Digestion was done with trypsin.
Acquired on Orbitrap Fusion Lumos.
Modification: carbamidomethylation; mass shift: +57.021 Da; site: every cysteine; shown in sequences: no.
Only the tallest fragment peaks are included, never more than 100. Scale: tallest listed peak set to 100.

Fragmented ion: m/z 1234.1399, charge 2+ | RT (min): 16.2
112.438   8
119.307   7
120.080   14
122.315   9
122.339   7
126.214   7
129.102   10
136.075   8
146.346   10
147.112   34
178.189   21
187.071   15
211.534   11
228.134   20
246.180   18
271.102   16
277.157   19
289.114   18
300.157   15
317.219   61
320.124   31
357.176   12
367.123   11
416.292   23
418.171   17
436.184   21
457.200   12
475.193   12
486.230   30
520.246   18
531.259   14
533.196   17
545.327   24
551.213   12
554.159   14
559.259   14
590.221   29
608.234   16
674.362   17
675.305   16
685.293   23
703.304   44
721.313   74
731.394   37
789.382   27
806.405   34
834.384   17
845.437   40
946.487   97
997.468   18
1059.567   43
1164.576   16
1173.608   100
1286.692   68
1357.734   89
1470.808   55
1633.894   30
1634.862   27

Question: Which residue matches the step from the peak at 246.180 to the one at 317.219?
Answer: Difference 71.039, in line with alanine (A) (residue mass 71.037).

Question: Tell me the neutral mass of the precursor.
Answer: It comes to 2466.265 Da, via (m/z − 1.00728) × 2.

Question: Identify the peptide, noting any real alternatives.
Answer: IGSGSFGDIYLAINITNGEEVAVK - confident

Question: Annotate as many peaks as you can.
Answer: 147.112 y1, 246.180 y2, 317.219 y3, 416.292 y4, 545.327 y5, 674.362 y6, 731.394 y7, 845.437 y8, 946.487 y9, 1059.567 y10, 1173.608 y11, 1286.692 y12, 1357.734 y13, 1470.808 y14, 1633.894 y15, 721.313 b8, 834.384 b9, 997.468 b10, 129.102 y1-H2O, 531.259 b6-H2O, 703.304 b8-H2O, 806.405 a9, 187.071 internal-GE, 228.134 internal-IN, 277.157 internal-IY, 289.114 internal-GSGS, 300.157 internal-EVA, 320.124 internal-FGD, 120.080 Imm-F, 136.075 Imm-Y

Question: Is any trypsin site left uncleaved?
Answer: No site was missed.

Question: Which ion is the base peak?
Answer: m/z 1173.608 represents y11, namely the last 11 residues (NITNGEEVAVK), charge 1+.